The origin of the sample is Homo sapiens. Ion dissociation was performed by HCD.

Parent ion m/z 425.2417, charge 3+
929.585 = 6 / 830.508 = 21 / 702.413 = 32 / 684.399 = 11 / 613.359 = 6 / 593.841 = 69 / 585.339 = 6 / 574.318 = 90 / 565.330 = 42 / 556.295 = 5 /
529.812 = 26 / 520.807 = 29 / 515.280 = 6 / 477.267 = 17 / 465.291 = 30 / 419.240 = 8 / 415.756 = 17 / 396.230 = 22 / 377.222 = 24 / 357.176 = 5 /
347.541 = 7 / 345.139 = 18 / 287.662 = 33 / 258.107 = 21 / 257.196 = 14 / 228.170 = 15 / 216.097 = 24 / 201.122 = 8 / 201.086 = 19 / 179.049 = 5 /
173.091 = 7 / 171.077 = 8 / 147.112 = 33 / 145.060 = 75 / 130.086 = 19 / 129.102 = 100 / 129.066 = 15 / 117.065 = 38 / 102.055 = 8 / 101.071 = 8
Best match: SGAEVKKPGSSVK [99%]
Mods: none | Chemical formula: C54H96N16O19 | Calculated monoisotopic mass: 1272.7038 Da | Share of listed intensity explained: 94% | Bond coverage: 9 of 12 | Observed mass: 1272.703 Da | Residues the ladder does not order: G9-V12
Assignments: internal-GA-28 101.071; E immonium 102.055; a2 117.065; internal-GA 129.066; y1-18 129.102; y1-17 130.086; b2 145.060; y1 147.112; internal-AE-28 173.091; internal-AE 201.086; b3 216.097; y2-18 228.170; internal-KK 257.196; internal-GAE 258.107; y6^2 287.662; b4 345.139; internal-GAEV 357.176; y11^3 377.222; y12^3 396.230; y8^2 415.756; p-18^3 419.240; y9^2 465.291; y5 477.267; y10-18^2 520.807; y10^2 529.812; y11^2 565.330; y6 574.318; y12^2 593.841; y7-18 684.399; y7 702.413; y8 830.508